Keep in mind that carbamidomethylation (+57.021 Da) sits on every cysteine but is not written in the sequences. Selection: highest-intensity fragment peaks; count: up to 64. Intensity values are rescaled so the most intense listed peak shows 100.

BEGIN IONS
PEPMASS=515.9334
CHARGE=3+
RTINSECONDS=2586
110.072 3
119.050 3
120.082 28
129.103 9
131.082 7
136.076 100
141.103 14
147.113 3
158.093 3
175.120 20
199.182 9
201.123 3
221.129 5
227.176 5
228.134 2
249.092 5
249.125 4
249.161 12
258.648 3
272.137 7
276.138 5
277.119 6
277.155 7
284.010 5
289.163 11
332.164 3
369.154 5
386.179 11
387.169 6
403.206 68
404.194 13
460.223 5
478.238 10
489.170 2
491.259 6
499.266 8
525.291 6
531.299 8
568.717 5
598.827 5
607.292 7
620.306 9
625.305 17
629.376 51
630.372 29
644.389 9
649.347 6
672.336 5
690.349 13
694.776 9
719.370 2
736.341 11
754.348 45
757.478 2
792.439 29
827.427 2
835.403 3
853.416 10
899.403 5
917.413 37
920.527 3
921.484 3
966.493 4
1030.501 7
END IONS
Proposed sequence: KM[+15.9949]TTFEYLINNR
P(correct): 99%
Modified residues: oxidation on M2
Calculated monoisotopic mass: 1544.7657 Da
Precursor mass error: +8.2 ppm
Bond coverage: 9 of 11
Species: Homo sapiens
Precursor neutral mass: 1544.778 Da
Fragment annotation: 175.120 [y1+], 289.163 [y2+], 403.206 [y3+], 258.648 [y4++], 629.376 [y5+], 792.439 [y6+], 921.484 [y7+], 276.138 [b2+], 478.238 [b4+], 625.305 [b5+], 754.348 [b6+], 917.413 [b7+], 1030.501 [b8+], 158.093 [y1-NH3+], 272.137 [y2-NH3+], 386.179 [y3-NH3+], 499.266 [y4-NH3+], 460.223 [b4-H2O+], 607.292 [b5-H2O+], 690.349 [b6-CH4SO+], 736.341 [b6-H2O+], 853.416 [b7-CH4SO+], 899.403 [b7-H2O+], 966.493 [b8-CH4SO+], 620.306 [b10-H2O++], 199.182 [LI-CO internal], 221.129 [TF-CO internal], 227.176 [LI internal], 228.134 [IN internal], 249.092 [M[+15.9949]T internal], 249.125 [TF internal], 249.161 [YL-CO internal], 277.119 [FE internal], 277.155 [YL internal], 120.082 [Imm-F], 136.076 [Imm-Y]

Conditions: Sample species: Homo sapiens. The protein sample was treated with trypsin for digestion. Precursors were fragmented using HCD.